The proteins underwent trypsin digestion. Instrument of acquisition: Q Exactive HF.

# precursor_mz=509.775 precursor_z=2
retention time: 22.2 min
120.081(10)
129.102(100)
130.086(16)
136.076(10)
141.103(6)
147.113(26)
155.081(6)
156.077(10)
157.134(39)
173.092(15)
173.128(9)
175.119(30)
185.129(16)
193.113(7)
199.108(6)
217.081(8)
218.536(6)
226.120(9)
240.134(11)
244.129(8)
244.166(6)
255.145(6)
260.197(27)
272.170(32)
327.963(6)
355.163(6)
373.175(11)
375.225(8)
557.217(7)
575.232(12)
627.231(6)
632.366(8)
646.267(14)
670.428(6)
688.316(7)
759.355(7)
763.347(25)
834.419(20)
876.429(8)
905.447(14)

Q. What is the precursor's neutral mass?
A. It comes to 1017.535 Da, via (m/z − 1.00728) × 2.

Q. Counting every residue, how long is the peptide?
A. Length: 9 residues.

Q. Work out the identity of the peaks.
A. 147.113 is y1, 260.197 is y2, 375.225 is y3, 632.366 is y5, 834.419 is y7, 185.129 is b2, 759.355 is b7, 129.102 is y1-18, 130.086 is y1-17, 157.134 is a2, 244.166 is a3, 355.163 is internal-DEK-18, 373.175 is internal-DEK

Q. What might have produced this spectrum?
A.
* LASDEKDLK (high)

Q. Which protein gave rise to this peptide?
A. Elongation factor 2 (AFUA_2G13530, Q4X0G7, Aspergillus fumigatus), residues 303 to 311; number of other genes with the same peptide: 1.

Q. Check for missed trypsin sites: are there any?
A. Missed sites: 1, after K6.